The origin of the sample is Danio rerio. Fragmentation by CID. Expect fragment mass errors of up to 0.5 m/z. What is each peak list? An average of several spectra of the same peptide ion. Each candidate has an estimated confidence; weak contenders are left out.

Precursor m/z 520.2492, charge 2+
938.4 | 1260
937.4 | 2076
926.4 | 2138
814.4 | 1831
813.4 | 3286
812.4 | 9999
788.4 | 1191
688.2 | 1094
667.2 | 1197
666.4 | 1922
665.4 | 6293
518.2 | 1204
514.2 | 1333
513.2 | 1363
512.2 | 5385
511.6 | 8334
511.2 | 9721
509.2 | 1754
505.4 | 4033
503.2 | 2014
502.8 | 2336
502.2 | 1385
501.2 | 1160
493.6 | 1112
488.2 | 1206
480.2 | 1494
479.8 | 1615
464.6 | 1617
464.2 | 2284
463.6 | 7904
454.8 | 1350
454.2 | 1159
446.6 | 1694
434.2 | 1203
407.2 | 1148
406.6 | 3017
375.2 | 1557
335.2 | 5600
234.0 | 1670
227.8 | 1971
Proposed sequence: INM(+15.99)C(+57.02)GLTSK
Estimated probability: 0.99
PTMs: oxidation on M3 and carbamidomethylation on C4
Chemical formula: C41H74N12O15S2
Matched intensity: 54%
Bond coverage: 5 of 8
Order not shown by the fragments: G5-L6, T7-K9
Fragment annotation:
938.4 | 1260 ?
937.4 | 2076 ?
926.4 | 2138 y8
814.4 | 1831 ?
813.4 | 3286 y7 13C
812.4 | 9999 y7
788.4 | 1191 b7-H2O
688.2 | 1094 b6-NH3
667.2 | 1197 ?
666.4 | 1922 y6 13C
665.4 | 6293 y6
518.2 | 1204 b4-NH3
514.2 | 1333 ?
513.2 | 1363 ?
512.2 | 5385 ?
511.6 | 8334 ?
511.2 | 9721 precursor-H2O^2
509.2 | 1754 ?
505.4 | 4033 y5
503.2 | 2014 ?
502.8 | 2336 ?
502.2 | 1385 ?
501.2 | 1160 ?
493.6 | 1112 ?
488.2 | 1206 ?
480.2 | 1494 ?
479.8 | 1615 ?
464.6 | 1617 ?
464.2 | 2284 ?
463.6 | 7904 y8^2
454.8 | 1350 ?
454.2 | 1159 ?
446.6 | 1694 ?
434.2 | 1203 ?
407.2 | 1148 ?
406.6 | 3017 y7^2
375.2 | 1557 b3
335.2 | 5600 y3
234.0 | 1670 ?
227.8 | 1971 ?